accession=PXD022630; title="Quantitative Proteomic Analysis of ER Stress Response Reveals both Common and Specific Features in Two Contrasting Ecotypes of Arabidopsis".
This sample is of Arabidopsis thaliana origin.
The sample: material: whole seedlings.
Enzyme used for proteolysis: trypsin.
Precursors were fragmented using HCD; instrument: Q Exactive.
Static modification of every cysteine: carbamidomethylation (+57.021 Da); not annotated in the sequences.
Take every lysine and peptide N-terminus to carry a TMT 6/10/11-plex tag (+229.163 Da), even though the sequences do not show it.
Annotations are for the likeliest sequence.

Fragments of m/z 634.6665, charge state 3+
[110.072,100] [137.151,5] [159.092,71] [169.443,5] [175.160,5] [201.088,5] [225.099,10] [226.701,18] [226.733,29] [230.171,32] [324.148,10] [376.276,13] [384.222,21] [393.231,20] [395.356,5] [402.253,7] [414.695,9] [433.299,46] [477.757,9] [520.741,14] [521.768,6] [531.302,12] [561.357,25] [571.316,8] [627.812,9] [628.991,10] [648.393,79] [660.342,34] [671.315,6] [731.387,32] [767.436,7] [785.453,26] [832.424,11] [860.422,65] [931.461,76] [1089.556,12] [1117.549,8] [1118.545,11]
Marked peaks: 110.072 Imm-H | 648.393 y4 | 931.461 b7 | 159.092 Imm-W | 860.422 b6 | 433.299 y2 | 660.342 b4 | 230.171 cleaved tag | 731.387 b5 | 785.453 y5 | 561.357 y3 | 384.222 y5-H2O^2 | 393.231 y5^2 | 376.276 y1 | 1089.556 a8 | 531.302 b3 | 832.424 a6 | 1118.545 b8 iso1 | 628.991 precursor-NH3^3 | 324.148 internal WH | 225.099 internal HS | 477.757 y6-NH3^2 | 627.812 b9^2 | 1117.549 b8 | 402.253 b2 | 767.436 y5-H2O | 671.315 b10^2 | 201.088 internal AE
Proposed sequence: TAEEAEAWHSQGK
Posterior probability: 0.90
Other contenders: -
Elemental formula: C77[13C]8H130N20[15N]2O27
Calculated mass: 1900.9685 Da
Precursor error: +4.8 ppm
Cleavages seen: 11 of 12
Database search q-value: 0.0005
Observed mass: 1900.978 Da
Order taken from the database: T1-A2